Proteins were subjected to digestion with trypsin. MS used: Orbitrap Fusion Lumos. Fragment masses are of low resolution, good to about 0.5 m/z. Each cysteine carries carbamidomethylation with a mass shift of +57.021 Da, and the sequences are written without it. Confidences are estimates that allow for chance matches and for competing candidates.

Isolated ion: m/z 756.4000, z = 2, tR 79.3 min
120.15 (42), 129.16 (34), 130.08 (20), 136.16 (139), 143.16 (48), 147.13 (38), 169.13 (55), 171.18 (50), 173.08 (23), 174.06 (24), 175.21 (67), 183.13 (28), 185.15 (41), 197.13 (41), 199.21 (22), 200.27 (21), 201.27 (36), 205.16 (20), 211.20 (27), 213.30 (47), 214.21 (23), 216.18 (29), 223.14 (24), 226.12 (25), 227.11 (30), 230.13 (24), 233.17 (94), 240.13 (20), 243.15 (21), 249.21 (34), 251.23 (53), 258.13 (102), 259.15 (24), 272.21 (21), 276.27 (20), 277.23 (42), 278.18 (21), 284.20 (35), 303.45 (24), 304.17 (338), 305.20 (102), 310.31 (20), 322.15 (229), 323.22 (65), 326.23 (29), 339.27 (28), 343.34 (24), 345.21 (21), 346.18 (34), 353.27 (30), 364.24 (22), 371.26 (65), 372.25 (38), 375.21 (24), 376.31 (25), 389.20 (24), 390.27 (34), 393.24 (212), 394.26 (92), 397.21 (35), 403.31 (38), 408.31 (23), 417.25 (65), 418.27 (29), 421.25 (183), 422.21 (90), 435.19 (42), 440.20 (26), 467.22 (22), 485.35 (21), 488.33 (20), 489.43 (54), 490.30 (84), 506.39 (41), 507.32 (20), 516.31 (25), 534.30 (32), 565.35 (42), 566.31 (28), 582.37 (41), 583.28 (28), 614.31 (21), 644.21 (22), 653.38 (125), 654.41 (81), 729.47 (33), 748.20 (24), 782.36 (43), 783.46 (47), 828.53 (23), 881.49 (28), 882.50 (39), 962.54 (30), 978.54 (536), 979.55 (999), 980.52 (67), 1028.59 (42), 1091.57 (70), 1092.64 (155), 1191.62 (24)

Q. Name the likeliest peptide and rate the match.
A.
1. YSAVIPVEAPFYR - 0.99

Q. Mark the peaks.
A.
imm(F) 120.15
y1 175.21
a2 223.14
b2-18 233.17
b2 251.23
b3-18 304.17
b3 322.15
a4 393.24
b4-18 403.31
b4 421.25
y3 485.35
a5 506.39
b5-18 516.31
b5 534.30
y4-17 565.35
y4 582.37
y5 653.38
y6 782.36
y7 881.49
y8 978.54
y9 1091.57

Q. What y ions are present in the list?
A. y1, y3, y4, y5, y6, y7, y8 and y9.

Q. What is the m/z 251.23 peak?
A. What appears at m/z 251.23 is b2, namely the first 2 residues (YS), charge 1+.